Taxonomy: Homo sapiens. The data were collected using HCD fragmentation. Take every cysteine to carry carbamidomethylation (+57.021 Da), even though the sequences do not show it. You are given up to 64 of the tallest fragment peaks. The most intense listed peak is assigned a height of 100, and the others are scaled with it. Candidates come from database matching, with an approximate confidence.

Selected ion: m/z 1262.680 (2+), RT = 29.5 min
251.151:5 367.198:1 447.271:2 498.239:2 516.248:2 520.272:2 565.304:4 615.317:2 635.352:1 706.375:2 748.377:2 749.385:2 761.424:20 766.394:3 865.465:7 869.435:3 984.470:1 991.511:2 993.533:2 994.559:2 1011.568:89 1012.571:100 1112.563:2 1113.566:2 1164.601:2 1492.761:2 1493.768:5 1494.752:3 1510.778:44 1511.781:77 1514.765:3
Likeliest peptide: (ac)-GSLFLQTPKIVADKDYSVTANSK
Confidence: probable, 90%
Modified residues: acetylation on the N-terminus
Chemical formula: C113H182N28O37
Calculated mass: 2523.3221 Da
Explained intensity: 35%
Bonds covered: 6 of 22
Precursor neutral mass: 2523.345 Da
Residues the ladder does not order: G1-K9, I10-D13, S17-V18, T19-K23
Fragment ions:
y5: 520.272
y7: 706.375
y8: 869.435
y9: 984.470
y10: 1112.563
y10 isotope: 1113.566
y14-H2O: 1492.761
y14-NH3: 1493.768
y14: 1510.778
y14 isotope: 1511.781